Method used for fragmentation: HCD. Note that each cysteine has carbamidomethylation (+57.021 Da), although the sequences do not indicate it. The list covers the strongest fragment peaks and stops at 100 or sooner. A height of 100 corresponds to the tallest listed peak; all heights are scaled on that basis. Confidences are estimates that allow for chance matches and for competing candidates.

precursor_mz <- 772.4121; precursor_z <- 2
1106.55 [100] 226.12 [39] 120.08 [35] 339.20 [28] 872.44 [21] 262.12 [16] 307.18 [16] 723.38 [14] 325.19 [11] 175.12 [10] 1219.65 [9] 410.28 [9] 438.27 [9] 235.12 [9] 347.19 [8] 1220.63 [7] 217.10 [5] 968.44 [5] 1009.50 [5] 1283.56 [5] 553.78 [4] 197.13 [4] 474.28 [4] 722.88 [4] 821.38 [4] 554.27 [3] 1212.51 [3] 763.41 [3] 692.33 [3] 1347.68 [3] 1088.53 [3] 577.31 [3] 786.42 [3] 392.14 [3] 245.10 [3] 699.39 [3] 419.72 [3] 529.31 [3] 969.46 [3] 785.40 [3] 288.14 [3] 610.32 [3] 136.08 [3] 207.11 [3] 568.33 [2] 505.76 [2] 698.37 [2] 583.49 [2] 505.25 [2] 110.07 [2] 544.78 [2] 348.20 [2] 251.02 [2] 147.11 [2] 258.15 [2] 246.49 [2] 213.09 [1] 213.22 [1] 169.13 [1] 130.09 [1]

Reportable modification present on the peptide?
No reportable modification.

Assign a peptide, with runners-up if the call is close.
VPQLPHSSSHWLR
Probability: 0.99

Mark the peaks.
- 110.07: immonium H
- 169.13: a2
- 175.12: y1
- 197.13: b2
- 226.12: internal PQ
- 235.12: internal PH
- 307.18: b3-H2O
- 325.19: b3
- 339.20: internal PQL
- 348.20: internal LPH
- 410.28: a4
- 438.27: b4
- 474.28: y3
- 505.25: y8++
- 505.76: y8++ isotope
- 544.78: y9-H2O++
- 553.78: y9++
- 610.32: y10++
- 698.37: y5
- 722.88: y12++
- 763.41: parent-H2O++
- 785.40: y6
- 872.44: y7
- 1009.50: y8
- 1088.53: y9-H2O
- 1106.55: y9
- 1219.65: y10

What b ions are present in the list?
b2, b3 and b4.

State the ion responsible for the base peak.
The peak at m/z 1106.55 comes from y9, that is, the last 9 residues (PHSSSHWLR), charge 1+.